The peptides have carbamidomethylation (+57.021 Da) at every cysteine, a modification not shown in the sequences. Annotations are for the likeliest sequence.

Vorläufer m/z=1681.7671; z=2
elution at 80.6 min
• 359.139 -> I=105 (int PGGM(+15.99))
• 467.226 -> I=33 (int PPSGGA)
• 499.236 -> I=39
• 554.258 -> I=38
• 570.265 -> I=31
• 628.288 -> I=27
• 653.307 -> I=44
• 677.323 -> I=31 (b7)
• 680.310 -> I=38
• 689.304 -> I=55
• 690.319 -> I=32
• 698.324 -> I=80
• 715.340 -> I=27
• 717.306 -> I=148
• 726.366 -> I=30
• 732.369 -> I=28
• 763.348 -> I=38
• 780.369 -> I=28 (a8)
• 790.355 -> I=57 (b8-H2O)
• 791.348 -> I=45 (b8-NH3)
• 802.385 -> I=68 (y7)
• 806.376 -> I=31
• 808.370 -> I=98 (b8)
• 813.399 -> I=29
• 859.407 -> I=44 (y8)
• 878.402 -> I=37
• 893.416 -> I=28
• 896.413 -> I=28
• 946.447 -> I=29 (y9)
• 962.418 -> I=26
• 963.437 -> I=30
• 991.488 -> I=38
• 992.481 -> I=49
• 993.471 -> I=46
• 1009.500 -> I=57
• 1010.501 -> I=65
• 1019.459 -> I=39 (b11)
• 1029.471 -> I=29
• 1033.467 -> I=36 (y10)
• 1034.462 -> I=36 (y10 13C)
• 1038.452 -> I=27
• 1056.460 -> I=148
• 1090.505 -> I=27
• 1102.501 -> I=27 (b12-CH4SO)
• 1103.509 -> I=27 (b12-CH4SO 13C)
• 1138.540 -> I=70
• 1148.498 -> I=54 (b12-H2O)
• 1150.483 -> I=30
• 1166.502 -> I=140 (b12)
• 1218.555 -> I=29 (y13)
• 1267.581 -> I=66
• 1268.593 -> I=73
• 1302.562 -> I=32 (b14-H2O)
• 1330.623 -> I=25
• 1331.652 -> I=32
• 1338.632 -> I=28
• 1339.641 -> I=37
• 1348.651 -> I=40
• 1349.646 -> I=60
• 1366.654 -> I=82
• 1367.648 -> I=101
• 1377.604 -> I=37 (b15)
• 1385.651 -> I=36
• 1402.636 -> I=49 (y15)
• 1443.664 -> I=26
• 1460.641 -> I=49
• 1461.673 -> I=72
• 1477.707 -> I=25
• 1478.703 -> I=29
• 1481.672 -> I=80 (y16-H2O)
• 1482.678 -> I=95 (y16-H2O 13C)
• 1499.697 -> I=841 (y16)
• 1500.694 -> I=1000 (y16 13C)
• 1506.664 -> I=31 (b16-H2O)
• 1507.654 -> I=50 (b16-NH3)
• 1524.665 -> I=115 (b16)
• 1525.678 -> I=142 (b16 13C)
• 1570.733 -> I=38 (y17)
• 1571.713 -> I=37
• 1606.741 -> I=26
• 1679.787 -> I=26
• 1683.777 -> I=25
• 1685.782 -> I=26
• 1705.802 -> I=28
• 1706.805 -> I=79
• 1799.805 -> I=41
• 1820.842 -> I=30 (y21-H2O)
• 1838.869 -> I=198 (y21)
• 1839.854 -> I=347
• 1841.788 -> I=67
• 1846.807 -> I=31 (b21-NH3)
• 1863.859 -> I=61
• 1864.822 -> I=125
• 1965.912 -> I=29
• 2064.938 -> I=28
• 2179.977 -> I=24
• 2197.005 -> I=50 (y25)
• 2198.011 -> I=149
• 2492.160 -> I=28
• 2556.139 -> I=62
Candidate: LYQSAGGMPGGM(+15.99)PGGFPGGGAPPSGGASSGPTIEEVD, 90%
Molecular formula: C143H216N38O52S2 | Calculated monoisotopic mass: 3361.4867 Da | Protein: Heat shock cognate 71 kDa protein (HSPA8, P11142) | Position in protein: 610-646 | Precursor neutral mass: 3361.520 Da | Residues whose order the peaks leave open: L1-G7, P9-G11, P13-G15, P17-G20, P23-S24, G25-A27, P31-D37

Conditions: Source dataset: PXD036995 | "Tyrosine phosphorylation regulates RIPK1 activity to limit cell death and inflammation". Taxonomy: Homo sapiens. Experimental condition: strain: HEK293T; material: cells; genotype: overexpression of Flag-tagged human RIPK1; treatment: anti-Flag pull-down of Flag-RIPK1; extract: anti-Flag immunoprecipitate, in-gel tryptic digest. Cleaved with trypsin. Tandem mass spectra were obtained on Orbitrap Fusion by means of HCD fragmentation.